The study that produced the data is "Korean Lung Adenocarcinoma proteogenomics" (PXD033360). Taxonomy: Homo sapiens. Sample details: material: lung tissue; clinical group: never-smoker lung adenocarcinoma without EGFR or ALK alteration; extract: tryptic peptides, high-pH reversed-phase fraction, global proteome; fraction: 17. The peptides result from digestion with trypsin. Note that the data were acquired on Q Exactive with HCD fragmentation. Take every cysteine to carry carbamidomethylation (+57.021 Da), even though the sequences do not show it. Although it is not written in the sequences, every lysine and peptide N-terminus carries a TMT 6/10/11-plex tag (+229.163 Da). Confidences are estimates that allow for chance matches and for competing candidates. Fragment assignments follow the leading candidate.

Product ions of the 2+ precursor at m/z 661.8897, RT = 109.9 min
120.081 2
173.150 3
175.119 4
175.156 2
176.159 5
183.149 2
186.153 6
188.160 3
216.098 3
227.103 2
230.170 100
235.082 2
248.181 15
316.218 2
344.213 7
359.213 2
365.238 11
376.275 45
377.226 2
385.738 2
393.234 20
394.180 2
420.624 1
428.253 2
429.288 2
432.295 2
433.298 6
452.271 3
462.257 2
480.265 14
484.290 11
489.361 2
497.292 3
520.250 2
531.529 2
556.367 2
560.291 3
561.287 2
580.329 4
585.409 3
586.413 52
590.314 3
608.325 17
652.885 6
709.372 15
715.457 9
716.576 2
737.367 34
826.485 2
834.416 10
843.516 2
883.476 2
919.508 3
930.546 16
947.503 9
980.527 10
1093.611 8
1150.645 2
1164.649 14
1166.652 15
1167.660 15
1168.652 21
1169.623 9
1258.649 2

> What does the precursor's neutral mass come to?
First m/z − 1.00728, then × 2: 1321.765 Da.

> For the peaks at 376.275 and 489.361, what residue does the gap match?
Spacing 113.086 -> leucine or isoleucine (L/I), residue mass 113.084.

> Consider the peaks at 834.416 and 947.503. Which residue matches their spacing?
gap=113.087; residue=leucine or isoleucine (L/I); residue mass=113.084

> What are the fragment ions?
internal-SQ 216.098
internal-EP 227.103
cleaved tag 230.170
a1 365.238
y1 376.275
b1 393.234
a2 452.271
b2-H2O 462.257
b2 480.265
y2 489.361
a3 580.329
y3 586.413
b3-H2O 590.314
b3 608.325
precursor-H2O^2+ 652.885
a4 709.372
y4 715.457
b4 737.367
y5-NH3 826.485
b5 834.416
y5 843.516
a6 919.508
y6 930.546
b6 947.503

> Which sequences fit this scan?
YSQEPIK
Confidence: 0.99

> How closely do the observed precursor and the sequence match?
The calculated m/z is 661.8896, so the error is +0.1 ppm.

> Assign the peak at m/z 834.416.
The peak at m/z 834.416 is b5: the first 5 residues (YSQEP), charge 1+.

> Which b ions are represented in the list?
b1, b2, b3, b4, b5 and b6.

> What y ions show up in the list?
y1, y2, y3, y4, y5 and y6.